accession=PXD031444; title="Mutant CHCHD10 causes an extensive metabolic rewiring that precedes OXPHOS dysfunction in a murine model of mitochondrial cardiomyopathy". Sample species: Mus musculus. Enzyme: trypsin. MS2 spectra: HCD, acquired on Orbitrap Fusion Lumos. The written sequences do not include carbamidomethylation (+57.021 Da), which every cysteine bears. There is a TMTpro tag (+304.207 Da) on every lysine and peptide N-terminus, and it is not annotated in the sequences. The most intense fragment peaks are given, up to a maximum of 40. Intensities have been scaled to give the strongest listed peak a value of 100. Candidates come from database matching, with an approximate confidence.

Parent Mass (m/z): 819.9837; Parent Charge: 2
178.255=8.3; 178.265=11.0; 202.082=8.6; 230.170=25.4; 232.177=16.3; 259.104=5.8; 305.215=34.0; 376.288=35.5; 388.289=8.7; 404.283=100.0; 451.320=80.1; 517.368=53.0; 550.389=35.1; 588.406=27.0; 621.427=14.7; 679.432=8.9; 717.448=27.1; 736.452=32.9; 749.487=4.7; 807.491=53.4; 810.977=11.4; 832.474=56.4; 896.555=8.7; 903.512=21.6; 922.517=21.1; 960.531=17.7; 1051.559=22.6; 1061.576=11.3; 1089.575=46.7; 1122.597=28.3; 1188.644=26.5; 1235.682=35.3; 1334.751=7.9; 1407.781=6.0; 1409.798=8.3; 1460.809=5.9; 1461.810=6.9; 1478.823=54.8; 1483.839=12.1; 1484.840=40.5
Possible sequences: {"VLAEDAGEVK": "99%"}
Formula: C60[13C]14H125N13[15N]4O23
Monoisotopic mass: 1637.9485 Da
Matched intensity: 76%
Bonds covered: 9 of 9
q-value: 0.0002
Protein: Obscurin (Obscn, A2AAJ9)
Residues: 2694-2703
Protein's organism: Mus musculus
Neutral mass: 1637.953 Da
Order taken from the database: none
What each peak is: 305.215: cleaved tag | 376.288: a1 | 404.283: b1 | 451.320: y1 | 517.368: b2 | 550.389: y2 | 588.406: b3 | 679.432: y3 | 717.448: b4 | 736.452: y4 | 807.491: y5 | 810.977: prec-H2O++ | 832.474: b5 | 903.512: b6 | 922.517: y6 | 960.531: b7 | 1051.559: y7 | 1061.576: a8 | 1089.575: b8 | 1122.597: y8 | 1188.644: b9 | 1235.682: y9